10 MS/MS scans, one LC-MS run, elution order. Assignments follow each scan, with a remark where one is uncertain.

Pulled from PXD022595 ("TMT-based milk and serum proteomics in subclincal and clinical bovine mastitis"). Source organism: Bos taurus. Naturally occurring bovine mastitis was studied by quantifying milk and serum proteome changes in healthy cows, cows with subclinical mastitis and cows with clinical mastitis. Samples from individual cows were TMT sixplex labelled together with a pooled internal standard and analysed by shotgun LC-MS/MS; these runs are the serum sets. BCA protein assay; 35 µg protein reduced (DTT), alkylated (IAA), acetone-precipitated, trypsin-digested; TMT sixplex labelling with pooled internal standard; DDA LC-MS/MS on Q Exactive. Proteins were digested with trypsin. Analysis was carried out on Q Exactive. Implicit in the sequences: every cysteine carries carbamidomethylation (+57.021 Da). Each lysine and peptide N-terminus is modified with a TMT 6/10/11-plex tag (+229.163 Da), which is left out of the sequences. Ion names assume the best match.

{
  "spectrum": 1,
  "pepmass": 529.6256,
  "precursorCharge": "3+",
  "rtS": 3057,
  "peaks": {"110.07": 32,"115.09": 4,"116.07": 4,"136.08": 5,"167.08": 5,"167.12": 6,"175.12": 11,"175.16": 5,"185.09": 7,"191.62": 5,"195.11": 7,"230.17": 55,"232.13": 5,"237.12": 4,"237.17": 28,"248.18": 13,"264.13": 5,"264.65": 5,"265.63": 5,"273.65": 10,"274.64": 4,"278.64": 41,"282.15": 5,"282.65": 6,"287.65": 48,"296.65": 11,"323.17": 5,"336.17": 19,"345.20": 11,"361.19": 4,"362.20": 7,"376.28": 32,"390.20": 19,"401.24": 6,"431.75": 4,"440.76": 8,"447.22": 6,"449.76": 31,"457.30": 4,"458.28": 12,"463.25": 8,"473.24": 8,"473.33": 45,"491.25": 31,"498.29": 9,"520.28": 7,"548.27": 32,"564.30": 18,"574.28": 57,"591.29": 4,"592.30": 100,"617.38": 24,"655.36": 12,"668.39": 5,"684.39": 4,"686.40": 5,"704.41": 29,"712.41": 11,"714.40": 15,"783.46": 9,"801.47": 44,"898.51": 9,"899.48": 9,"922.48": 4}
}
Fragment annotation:
  376.28 y_1
  473.33 y_2
  237.17 y_2(2+)
  617.38 y_4
  704.41 y_5
  801.47 y_6
  401.24 y_6(2+)
  898.51 y_7
  449.76 y_7(2+)
  498.29 y_8(2+)
  390.20 b_1
  491.25 b_2
  592.30 b_3
  686.40 y_5-H2O
  783.46 y_6-H2O
  440.76 y_7-H2O(2+)
  473.24 b_2-H2O
  574.28 b_3-H2O
  362.20 a_1
  463.25 a_2
  564.30 a_3
  167.08 internal-PS-H2O
  167.12 internal-PP-CO
  185.09 internal-PS
  195.11 internal-PP
  264.13 internal-PPS-H2O
  282.15 internal-PPS
  230.17 whole tag
Proposed peptides:
* CTTPPPSSGPK - 99%
Mods: only the fixed ones
Error: +0.6 ppm
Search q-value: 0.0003
Source protein: Plasminogen (PLG, P06868)
Residues: 269-279

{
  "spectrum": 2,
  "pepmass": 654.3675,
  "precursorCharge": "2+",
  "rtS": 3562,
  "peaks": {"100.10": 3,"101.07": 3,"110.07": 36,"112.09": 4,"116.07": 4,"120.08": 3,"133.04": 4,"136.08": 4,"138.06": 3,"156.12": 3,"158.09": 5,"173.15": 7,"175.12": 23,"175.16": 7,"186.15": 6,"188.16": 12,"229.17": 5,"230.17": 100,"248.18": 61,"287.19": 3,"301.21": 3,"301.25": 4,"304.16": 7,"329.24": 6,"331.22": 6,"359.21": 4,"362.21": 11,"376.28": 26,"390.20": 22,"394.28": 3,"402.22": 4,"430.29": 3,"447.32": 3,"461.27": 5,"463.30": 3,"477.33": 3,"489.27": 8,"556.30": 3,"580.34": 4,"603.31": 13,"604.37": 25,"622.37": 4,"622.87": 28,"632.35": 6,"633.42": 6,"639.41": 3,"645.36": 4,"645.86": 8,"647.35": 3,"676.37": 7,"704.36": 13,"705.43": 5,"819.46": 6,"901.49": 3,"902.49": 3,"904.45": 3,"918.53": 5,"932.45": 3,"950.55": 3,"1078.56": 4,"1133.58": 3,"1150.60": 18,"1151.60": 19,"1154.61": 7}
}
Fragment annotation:
  376.28 y_1
  604.37 y_3
  819.46 y_5
  918.53 y_6
  390.20 b_1
  489.27 b_2
  603.31 b_3
  704.36 b_4
  932.45 b_6
  901.49 y_6-NH3
  362.21 a_1
  461.27 a_2
  676.37 a_4
  904.45 a_6
  645.36 p-H2O(2+)
  645.86 p-NH3(2+)
  133.04 immonium C(cam)
  230.17 whole tag
  902.49 y_6-NH3 isotope
Proposed peptides:
* CVNTPMK - 95%
Mods: only the fixed ones
Error: +4.7 ppm
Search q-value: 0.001

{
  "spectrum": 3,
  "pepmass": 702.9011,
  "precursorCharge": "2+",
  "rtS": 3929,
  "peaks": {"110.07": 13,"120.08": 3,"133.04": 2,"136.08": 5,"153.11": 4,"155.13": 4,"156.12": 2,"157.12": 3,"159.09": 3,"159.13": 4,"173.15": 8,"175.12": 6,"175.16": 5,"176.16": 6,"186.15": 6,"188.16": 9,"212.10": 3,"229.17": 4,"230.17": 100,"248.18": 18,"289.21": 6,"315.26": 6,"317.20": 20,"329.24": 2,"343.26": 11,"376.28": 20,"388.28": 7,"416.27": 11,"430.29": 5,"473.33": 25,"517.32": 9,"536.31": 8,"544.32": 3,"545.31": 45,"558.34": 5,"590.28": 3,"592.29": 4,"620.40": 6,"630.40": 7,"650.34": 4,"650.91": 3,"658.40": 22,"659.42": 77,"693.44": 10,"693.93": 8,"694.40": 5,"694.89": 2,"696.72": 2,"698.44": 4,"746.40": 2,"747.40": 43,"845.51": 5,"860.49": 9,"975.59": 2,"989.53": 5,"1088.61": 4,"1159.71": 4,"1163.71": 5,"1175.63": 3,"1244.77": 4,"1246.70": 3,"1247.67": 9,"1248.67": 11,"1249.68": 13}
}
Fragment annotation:
  376.28 y_1
  536.31 y_2
  747.40 y_4
  860.49 y_5
  989.53 y_6
  1088.61 y_7
  317.20 b_1
  416.27 b_2
  545.31 b_3
  658.40 b_4
  289.21 a_1
  388.28 a_2
  517.32 a_3
  630.40 a_4
  133.04 immonium C(cam)
  230.17 whole tag
Proposed peptides:
* SVELPNCK - 99%
Mods: only the fixed ones
Error: +2.0 ppm
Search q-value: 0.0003
Source protein: Paraoxonase (PON1, Q2KIW1)
Residues: 36-43

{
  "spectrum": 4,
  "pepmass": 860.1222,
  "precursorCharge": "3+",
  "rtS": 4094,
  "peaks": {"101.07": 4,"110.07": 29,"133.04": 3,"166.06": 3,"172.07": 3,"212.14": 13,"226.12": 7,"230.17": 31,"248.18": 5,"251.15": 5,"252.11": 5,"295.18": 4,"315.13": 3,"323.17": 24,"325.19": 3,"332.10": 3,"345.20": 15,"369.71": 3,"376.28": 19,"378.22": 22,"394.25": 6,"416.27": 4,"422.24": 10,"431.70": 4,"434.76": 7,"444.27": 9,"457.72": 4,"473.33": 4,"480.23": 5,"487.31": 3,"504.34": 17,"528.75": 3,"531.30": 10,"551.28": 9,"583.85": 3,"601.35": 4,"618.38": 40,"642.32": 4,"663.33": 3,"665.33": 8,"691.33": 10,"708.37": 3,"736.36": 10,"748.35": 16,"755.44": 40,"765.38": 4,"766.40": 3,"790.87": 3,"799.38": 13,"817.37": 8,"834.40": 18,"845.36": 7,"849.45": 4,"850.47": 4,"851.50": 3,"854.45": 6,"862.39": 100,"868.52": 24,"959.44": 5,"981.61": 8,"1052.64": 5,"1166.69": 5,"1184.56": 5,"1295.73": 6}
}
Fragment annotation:
  376.28 y_1
  504.34 y_2
  618.38 y_3
  755.44 y_4
  378.22 y_4(2+)
  868.52 y_5
  434.76 y_5(2+)
  981.61 y_6
  1052.64 y_7
  1166.69 y_8
  583.85 y_8(2+)
  1295.73 y_9
  345.20 b_1
  444.27 b_2
  531.30 b_3
  691.33 b_4
  748.35 b_5
  862.39 b_6
  959.44 b_7
  1184.56 b_9
  487.31 y_2-NH3
  601.35 y_3-NH3
  369.71 y_4-NH3(2+)
  851.50 y_5-NH3
  850.47 y_13-NH3(2+)
  845.36 b_6-NH3
  416.27 a_2
  663.33 a_4
  834.40 a_6
  854.45 p-NH3(3+)
  172.07 internal-GN
  226.12 internal-PQ
  251.15 internal-IH
  252.11 internal-HN
  315.13 internal-ENA
  323.17 internal-PPQ
  325.19 internal-PQV
  332.10 internal-CGN
  422.24 internal-PPQV
  551.28 internal-PPQVE
  665.33 internal-PPQVEN
  101.07 immonium Q
  110.07 immonium H
  133.04 immonium C(cam)
  230.17 whole tag
Proposed peptides:
* DVSCGNPPQVENAIIHNQK - 99%
Mods: only the fixed ones
Error: +2.8 ppm
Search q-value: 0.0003
Source protein: Complement factor H (CFH, Q28085)
Residues: 1053-1071

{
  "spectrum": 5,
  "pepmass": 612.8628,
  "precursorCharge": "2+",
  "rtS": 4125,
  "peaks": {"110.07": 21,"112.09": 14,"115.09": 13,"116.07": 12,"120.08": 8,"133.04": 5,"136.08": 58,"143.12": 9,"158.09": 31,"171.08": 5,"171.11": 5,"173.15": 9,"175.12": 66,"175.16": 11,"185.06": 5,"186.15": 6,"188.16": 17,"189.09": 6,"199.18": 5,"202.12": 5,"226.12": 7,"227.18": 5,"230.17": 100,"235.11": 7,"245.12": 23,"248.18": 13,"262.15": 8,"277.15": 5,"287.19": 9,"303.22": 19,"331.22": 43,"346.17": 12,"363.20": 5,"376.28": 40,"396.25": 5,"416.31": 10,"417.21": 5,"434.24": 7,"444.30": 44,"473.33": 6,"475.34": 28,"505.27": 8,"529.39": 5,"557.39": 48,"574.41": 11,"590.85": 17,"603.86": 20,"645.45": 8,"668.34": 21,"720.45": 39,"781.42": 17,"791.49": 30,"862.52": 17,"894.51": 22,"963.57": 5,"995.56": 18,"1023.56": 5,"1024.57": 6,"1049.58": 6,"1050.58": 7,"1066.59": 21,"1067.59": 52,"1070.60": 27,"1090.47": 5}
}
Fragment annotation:
  175.12 y_1
  262.15 y_2
  363.20 y_3
  434.24 y_4
  505.27 y_5
  668.34 y_6
  781.42 y_7
  894.51 y_8
  331.22 b_1
  444.30 b_2
  557.39 b_3
  720.45 b_4
  791.49 b_5
  862.52 b_6
  963.57 b_7
  158.09 y_1-NH3
  245.12 y_2-NH3
  346.17 y_3-NH3
  417.21 y_4-NH3
  303.22 a_1
  416.31 a_2
  529.39 a_3
  603.86 p-H2O(2+)
  171.08 internal-TS-H2O
  189.09 internal-TS
  199.18 internal-LI-CO
  227.18 internal-LI
  235.11 internal-YA
  277.15 internal-IY
  112.09 immonium R-NH3
  136.08 immonium Y
  230.17 whole tag
Proposed peptides:
* TLIYAATSR - 99%
Mods: only the fixed ones
Error: +2.7 ppm
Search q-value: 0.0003
Source protein: Ig lamda chain variable region (A0A6B9SBR8)
Residues: 50-58

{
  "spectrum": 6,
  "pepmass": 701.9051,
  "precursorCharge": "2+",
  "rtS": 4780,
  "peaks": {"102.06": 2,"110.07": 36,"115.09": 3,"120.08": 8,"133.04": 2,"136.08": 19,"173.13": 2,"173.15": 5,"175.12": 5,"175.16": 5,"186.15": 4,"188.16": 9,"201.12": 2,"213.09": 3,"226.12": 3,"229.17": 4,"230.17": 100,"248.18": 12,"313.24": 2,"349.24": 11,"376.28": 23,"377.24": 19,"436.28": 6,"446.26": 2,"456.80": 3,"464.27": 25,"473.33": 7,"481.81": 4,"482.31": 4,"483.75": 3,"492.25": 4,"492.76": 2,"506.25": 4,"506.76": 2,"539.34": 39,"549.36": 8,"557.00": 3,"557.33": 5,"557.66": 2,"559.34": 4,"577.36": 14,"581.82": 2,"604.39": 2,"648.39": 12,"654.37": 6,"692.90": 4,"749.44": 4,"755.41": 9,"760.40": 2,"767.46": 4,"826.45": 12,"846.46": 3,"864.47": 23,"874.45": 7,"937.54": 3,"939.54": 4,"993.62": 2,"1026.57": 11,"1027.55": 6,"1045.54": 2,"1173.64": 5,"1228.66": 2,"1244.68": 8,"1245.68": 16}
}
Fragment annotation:
  376.28 y_1
  539.34 y_2
  654.37 y_3
  755.41 y_4
  826.45 y_5
  939.54 y_6
  1026.57 y_7
  377.24 b_1
  464.27 b_2
  577.36 b_3
  648.39 b_4
  749.44 b_5
  864.47 b_6
  446.26 b_2-H2O
  846.46 b_6-H2O
  349.24 a_1
  436.28 a_2
  549.36 a_3
  692.90 p-H2O(2+)
  173.13 internal-SI-CO
  201.12 internal-SI
  120.08 immonium F
  136.08 immonium Y
  230.17 whole tag
Proposed peptides:
* FSIATDYK - 99%
Mods: only the fixed ones
Error: +3.3 ppm
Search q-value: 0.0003
Source protein: Serpin A3-8 (SERPINA3-8, A6QPQ2)
Residues: 313-320

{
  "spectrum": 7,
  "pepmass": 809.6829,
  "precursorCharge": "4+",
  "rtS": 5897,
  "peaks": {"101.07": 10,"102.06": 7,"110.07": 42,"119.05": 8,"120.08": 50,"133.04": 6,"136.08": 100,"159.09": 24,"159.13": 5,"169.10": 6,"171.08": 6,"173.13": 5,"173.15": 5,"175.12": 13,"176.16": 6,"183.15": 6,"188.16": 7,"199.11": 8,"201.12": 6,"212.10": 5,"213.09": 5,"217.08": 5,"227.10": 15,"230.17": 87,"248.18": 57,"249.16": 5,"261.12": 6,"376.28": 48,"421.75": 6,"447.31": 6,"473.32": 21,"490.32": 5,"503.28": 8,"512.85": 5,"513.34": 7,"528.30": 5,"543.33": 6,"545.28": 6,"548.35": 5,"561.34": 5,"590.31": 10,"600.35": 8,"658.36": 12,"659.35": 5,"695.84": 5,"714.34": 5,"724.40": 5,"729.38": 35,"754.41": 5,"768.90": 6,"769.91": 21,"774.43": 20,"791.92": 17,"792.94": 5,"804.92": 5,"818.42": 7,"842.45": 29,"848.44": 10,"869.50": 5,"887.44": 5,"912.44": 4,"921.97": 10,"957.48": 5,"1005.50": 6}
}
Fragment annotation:
  376.28 y_1
  447.31 y_2
  545.28 b_3
  658.36 b_4
  102.06 immonium E
  120.08 immonium F
  136.08 immonium Y
  230.17 whole tag
Proposed peptides:
* EDALALYTSEAFSTNFKDPETAK - 60%

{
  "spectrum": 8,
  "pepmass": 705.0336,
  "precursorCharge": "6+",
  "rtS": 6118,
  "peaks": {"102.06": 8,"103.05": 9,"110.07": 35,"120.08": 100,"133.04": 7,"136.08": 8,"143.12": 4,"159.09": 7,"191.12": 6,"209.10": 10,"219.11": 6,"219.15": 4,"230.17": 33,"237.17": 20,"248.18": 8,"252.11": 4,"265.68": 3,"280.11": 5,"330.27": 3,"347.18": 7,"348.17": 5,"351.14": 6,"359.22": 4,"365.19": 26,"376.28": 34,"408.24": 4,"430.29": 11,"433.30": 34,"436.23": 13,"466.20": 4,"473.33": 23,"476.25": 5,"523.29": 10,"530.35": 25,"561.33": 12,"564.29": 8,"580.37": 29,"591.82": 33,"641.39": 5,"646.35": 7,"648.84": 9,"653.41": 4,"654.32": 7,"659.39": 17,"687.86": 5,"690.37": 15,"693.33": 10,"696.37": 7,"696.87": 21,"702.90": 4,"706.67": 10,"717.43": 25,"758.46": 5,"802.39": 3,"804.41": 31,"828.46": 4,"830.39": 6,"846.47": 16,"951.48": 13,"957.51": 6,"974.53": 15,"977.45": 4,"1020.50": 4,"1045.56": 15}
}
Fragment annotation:
  376.28 y_1
  473.33 y_2
  237.17 y_2(2+)
  530.35 y_3
  265.68 y_3(2+)
  659.39 y_4
  758.46 y_5
  430.29 b_2
  561.33 b_3
  690.37 b_4
  804.41 b_5
  951.48 b_6
  641.39 y_4-H2O
  102.06 immonium E
  120.08 immonium F
  133.04 immonium C(cam)
  230.17 whole tag
Proposed peptides:
* TVMENFVAFVDKCCAADDKEACFAVEGPK - 90%
Mods: only the fixed ones
Error: +9.6 ppm
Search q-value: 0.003
Source protein: Albumin (ALB, P02769)
Residues: 569-597

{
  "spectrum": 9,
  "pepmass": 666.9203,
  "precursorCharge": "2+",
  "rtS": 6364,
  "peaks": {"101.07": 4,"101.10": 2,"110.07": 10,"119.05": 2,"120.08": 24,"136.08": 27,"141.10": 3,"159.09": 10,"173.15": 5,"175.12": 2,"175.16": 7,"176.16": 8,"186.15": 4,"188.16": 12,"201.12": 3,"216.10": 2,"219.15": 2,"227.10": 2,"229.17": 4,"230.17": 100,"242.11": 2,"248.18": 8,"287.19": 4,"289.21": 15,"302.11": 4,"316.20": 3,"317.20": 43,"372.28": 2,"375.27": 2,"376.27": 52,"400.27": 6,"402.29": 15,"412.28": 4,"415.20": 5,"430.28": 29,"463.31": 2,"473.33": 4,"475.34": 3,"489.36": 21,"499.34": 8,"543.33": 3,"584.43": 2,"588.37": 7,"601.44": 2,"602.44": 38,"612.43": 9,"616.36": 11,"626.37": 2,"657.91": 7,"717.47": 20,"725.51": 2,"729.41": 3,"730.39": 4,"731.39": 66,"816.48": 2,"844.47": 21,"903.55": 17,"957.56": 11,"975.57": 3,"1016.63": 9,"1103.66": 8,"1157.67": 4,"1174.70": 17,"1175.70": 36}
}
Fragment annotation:
  376.27 y_1
  489.36 y_2
  602.44 y_3
  717.47 y_4
  903.55 y_5
  1016.63 y_6
  317.20 b_1
  430.28 b_2
  616.36 b_3
  731.39 b_4
  844.47 b_5
  957.56 b_6
  584.43 y_3-H2O
  412.28 b_2-H2O
  289.21 a_1
  402.29 a_2
  588.37 a_3
  816.48 a_5
  657.91 p-H2O(2+)
  302.11 internal-WD
  415.20 internal-LWD
  159.09 immonium W
  230.17 whole tag
Proposed peptides:
* SLWDLLK - 99%
Mods: only the fixed ones
Error: +3.1 ppm
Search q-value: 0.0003

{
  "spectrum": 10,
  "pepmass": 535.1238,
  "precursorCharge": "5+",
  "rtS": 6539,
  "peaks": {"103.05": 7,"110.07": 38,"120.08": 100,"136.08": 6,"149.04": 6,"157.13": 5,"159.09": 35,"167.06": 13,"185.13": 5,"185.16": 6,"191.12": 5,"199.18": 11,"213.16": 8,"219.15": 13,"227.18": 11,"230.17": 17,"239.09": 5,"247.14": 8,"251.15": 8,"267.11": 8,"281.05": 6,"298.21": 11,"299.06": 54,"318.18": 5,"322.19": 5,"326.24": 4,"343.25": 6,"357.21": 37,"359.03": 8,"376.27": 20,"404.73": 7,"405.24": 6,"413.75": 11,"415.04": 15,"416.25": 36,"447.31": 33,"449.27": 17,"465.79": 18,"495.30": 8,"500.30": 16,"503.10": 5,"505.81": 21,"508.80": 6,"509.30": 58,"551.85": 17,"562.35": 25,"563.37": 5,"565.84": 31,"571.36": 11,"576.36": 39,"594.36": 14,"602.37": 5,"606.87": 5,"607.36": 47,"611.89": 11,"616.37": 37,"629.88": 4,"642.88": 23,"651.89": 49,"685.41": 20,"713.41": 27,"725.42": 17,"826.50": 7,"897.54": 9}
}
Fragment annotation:
  376.27 y_1
  447.31 y_2
  576.36 y_3
  713.41 y_4
  357.21 y_4(2+)
  826.50 y_5
  413.75 y_5(2+)
  897.54 y_6
  449.27 y_6(2+)
  505.81 y_7(2+)
  562.35 y_8(2+)
  611.89 y_9(2+)
  416.25 b_3(2+)
  465.79 b_4(2+)
  509.30 b_5(2+)
  565.84 b_6(2+)
  616.37 b_7(2+)
  651.89 b_8(2+)
  725.42 b_9(2+)
  405.24 y_5-NH3(2+)
  500.30 b_5-H2O(2+)
  607.36 b_7-H2O(2+)
  642.88 b_8-H2O(2+)
  157.13 internal-IA-CO
  185.13 internal-IA
  185.16 internal-VL-CO
  199.18 internal-LI-CO
  213.16 internal-VL
  219.15 internal-FV-CO
  227.18 internal-LI
  247.14 internal-FV
  251.15 internal-LH
  267.11 internal-HE
  298.21 internal-LIA
  318.18 internal-AFV
  322.19 internal-ALH
  326.24 internal-VLI
  110.07 immonium H
  120.08 immonium F
  230.17 whole tag
Proposed peptides:
* EKDVSLTAFVLIALHEAK - 90%
Mods: only the fixed ones
Error: -3.8 ppm
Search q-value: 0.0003